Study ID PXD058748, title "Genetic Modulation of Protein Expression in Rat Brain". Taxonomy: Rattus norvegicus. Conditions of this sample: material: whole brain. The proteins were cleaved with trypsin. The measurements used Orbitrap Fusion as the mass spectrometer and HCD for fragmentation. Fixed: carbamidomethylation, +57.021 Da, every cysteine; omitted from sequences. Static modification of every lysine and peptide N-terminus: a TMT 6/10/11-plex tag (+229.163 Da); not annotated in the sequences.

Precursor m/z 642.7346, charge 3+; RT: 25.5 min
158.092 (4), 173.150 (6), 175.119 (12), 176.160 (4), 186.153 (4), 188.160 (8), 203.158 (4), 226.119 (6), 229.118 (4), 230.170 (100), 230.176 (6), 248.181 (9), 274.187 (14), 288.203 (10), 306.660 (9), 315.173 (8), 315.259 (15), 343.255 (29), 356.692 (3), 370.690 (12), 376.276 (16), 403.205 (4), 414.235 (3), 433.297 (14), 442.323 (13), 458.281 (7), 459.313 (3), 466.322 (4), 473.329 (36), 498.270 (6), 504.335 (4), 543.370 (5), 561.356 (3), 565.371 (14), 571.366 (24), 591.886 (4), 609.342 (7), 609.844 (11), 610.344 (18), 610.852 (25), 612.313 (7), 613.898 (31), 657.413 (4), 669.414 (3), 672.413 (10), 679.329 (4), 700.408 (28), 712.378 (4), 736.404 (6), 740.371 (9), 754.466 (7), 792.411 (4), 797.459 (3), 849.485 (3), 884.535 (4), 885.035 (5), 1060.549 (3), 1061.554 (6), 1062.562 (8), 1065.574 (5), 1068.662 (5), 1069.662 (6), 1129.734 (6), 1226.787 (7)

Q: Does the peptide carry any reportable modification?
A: The answer is no.

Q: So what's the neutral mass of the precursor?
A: First m/z − 1.00728, then × 3: 1925.182 Da.

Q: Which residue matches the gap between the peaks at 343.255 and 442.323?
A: Gap: 99.068 | Match: valine (V) | Residue mass: 99.068

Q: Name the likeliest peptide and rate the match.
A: LVEEPPTTKPK
Assignment confidence: 99%
Other contenders: nothing close

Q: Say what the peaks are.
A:
230.170	intact tag
315.259	a1
343.255	b1
376.276	y1
442.323	b2
466.322	y4++
473.329	y2
543.370	a3
565.371	y6++
571.366	b3
613.898	y7++
657.413	int PTTK
669.414	y8-H2O++
672.413	a4
700.408	b4
754.466	int PPTTK
797.459	b5
1129.734	y6
1226.787	y7
Looks chimeric with: MHNQIPQITSDGK [z=3] - y2 433.297, b2 498.270, b3 612.313, y5 736.404, b4 740.371, y6 849.485